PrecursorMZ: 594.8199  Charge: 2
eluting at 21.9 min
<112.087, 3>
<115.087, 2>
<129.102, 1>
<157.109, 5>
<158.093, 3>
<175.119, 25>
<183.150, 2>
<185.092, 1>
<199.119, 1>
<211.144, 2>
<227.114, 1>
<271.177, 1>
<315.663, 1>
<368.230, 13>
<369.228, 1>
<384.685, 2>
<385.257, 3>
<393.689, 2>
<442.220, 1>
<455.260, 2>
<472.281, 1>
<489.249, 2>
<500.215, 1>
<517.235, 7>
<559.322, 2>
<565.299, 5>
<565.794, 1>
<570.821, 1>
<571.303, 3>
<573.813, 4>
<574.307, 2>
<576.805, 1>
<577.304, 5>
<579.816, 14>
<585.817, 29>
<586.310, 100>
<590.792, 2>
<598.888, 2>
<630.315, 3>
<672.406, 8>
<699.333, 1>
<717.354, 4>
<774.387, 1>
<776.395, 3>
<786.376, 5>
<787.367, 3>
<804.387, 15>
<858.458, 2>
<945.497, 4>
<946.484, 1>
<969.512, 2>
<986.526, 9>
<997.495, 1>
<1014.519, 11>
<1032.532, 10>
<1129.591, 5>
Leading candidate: RSSGELSSPLR (prob. 0.99)
PTMs: none | Molecular formula: C48H85N17O18 | Error: -0.5 ppm | Explained intensity: 82% | Bond coverage: 8 of 10 | Measured neutral mass: 1187.625 Da
Fragment ions: 586.310 (prec-NH3(2+)); 585.817 (prec-H2O(2+)); 175.119 (y1); 804.387 (b8); 368.230 (y3-NH3); 1014.519 (b10); 1032.532 (y10); 986.526 (a10); 672.406 (y6); 517.235 (b5); 157.109 (y1-H2O); 786.376 (b8-H2O); 945.497 (y9); 717.354 (b7); 385.257 (y3); 158.093 (y1-NH3); 630.315 (b6); 112.087 (immonium R-NH3); 787.367 (b8-NH3); 559.322 (y5); 455.260 (y4-NH3); 211.144 (PL internal); 393.689 (b8-H2O(2+)); 858.458 (y8); 183.150 (PL-CO internal); 472.281 (y4); 442.220 (b9-H2O(2+)); 699.333 (b7-H2O); 500.215 (b5-NH3); 271.177 (y2-NH3); 185.092 (SP internal); 227.114 (b2-NH3); 997.495 (b10-NH3); 315.663 (b6(2+))

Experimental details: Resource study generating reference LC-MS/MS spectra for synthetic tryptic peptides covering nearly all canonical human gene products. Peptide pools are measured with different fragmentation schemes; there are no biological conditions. Sample conditions: run type: standard. Dissociation method: HCD. No biological sample was used; the peptides were synthesised.